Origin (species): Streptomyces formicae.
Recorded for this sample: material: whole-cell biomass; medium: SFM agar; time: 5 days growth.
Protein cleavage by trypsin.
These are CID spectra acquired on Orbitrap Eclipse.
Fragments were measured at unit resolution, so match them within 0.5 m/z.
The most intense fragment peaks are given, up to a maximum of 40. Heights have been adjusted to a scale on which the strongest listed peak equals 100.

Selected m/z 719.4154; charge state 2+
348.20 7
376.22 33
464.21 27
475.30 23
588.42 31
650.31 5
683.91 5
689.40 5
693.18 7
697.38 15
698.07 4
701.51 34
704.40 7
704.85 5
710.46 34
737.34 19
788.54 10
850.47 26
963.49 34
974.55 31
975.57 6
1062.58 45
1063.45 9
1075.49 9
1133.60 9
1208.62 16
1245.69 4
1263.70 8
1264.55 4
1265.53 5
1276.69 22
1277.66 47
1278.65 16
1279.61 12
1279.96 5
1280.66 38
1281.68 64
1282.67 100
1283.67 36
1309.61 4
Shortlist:
* [TMTpro]-AVLISGETSTR (firm, 99%)
PTMs: a TMTpro tag on the N-terminus; Calculated mass: 1436.8159 Da; Mass error: +0.2 ppm; Share of listed intensity explained: 49%; Protein: PduO (KY5_4025c, A0A291QC52); Species: Streptomyces formicae; Precursor neutral mass: 1436.816 Da; Order not shown by the fragments: G6-E7, S9-T10
Identified fragments: 348.20 [a1], 376.22 [b1], 464.21 [y4], 475.30 [b2], 588.42 [b3], 650.31 [y6], 701.51 [b4], 710.46 [p-H2O++], 737.34 [y7], 788.54 [b5], 850.47 [y8], 963.49 [y9], 974.55 [b7], 975.57 [b7 isotope], 1062.58 [y10], 1063.45 [y10 isotope], 1075.49 [b8], 1245.69 [b10-H2O], 1263.70 [b10], 1264.55 [b10 isotope]